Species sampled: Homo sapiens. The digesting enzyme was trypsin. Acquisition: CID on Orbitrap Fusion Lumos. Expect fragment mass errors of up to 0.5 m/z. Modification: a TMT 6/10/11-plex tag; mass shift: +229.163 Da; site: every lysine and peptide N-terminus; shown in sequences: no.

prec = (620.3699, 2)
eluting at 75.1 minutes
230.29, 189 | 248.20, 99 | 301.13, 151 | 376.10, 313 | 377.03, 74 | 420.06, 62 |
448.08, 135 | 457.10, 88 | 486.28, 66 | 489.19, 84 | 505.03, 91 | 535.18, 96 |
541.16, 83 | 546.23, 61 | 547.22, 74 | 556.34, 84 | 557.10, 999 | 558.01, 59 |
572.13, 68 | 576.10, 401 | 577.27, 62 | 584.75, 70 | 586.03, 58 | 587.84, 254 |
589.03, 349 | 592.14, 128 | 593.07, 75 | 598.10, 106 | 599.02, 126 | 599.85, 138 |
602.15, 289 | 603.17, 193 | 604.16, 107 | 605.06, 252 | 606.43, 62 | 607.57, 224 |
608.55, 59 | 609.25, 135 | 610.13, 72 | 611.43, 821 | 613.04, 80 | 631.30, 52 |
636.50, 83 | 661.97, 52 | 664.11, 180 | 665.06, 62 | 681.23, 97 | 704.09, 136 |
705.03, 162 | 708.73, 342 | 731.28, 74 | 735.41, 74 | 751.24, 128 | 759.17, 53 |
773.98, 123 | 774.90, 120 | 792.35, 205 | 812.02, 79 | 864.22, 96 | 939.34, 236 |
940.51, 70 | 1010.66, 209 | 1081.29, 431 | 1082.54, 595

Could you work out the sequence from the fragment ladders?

Precursor record: m/z 620.3699 | charge 2+ | neutral mass 1238.725 Da.

y ions read from the C-terminal end; the starting point is water plus a proton (19.018):
y1 376.10: +357.08 = K(+229.16)
y2 489.19: +113.09 = L/I
y3 576.10: +86.91 = S
y4 705.03: +128.93 = E
y5 792.35: +87.32 = S
y6 939.34: +146.99 = F
From the final y ion to the full peptide (MH+): 300.39 = A with the terminal +229.16

b series | from N-terminus | start H+ (1.007):
b1 301.13: +300.12 = A with the terminal +229.16
b2 448.08: +146.95 = F
b3 535.18: +87.10 = S
b4 664.11: +128.93 = E
b5 751.24: +87.13 = S
b6 864.22: +112.98 = L/I
From the last b ion to the whole peptide (MH+, less water): 357.50 = K(+229.16)

The match is AFSESLK (calculated mass 1238.728 Da). Caveat: nothing in these steps tells L from I.

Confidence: 99%
Peak annotations:
* 376.10 = y1
* 489.19 = y2
* 576.10 = y3
* 705.03 = y4
* 792.35 = y5
* 939.34 = y6
* 301.13 = b1
* 448.08 = b2
* 535.18 = b3
* 664.11 = b4
* 751.24 = b5
* 864.22 = b6
* 420.06 = a2
* 611.43 = p-H2O²⁺
* 377.03 = y1 13C
* 577.27 = y3 13C
* 665.06 = b4 13C
* 940.51 = y6 13C